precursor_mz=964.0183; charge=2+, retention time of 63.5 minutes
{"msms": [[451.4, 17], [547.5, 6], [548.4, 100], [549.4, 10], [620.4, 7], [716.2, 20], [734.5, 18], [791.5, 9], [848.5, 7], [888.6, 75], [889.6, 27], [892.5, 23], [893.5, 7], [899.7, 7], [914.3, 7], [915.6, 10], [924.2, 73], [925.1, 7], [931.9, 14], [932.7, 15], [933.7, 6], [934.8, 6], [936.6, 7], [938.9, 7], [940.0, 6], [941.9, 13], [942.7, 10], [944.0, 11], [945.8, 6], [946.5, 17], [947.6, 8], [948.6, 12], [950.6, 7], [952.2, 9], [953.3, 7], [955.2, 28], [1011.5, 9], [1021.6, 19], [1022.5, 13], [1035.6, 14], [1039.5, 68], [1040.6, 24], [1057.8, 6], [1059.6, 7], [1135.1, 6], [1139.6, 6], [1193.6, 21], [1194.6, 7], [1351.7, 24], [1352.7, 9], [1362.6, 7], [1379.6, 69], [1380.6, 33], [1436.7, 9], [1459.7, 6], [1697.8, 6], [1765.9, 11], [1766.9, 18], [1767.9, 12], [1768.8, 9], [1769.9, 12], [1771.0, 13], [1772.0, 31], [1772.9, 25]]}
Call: (+304.21)-WENGTFPGWPK(+304.21)
Reliability: secure, 99%
Mods: a TMTpro tag on the N-terminus and a TMTpro tag on K11
Elemental formula: C80[13C]14H133N17[15N]4O22
Theoretical neutral mass: 1926.0285 Da
Mass error: -3.4 ppm
Explained intensity: 55%
Backbone bonds with an ion: 7 of 10
From protein: Splicing factor 3A subunit 3 (SF3A3, Q12874)
Position in protein: 221-231
Observed mass: 1926.022 Da
Residues whose order the peaks leave open: N3-T5, G8-W9
Interpreted peaks: 548.4 [y2]; 888.6 [y5]; 1379.6 [b9]; 1039.5 [b6]; 1380.6 [b9 isotope]; 955.2 [precursor-H2O²⁺]; 889.6 [y5 isotope]; 1351.7 [a9]; 1040.6 [b6 isotope]; 892.5 [b5]; 1193.6 [b8 or y8]; 1021.6 [b6-H2O]; 734.5 [y3 or b3]; 451.4 [y1]; 1035.6 [y6]; 549.4 [y2 isotope]; 791.5 [y4]; 1436.7 [y10]; 1362.6 [b9-NH3]; 893.5 [b5 isotope]; 620.4 [b2]; 1459.7 [b10-NH3]

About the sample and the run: The origin of the sample is Homo sapiens. Sample details: strain: HEK293T; material: cultured cells; extract: AHA-labelled newly synthesized proteins, streptavidin enrichment. Enzyme used for proteolysis: trypsin. Spectra were recorded on Orbitrap Fusion Lumos using CID fragmentation. MS2 resolution: low (0.5 m/z tolerance).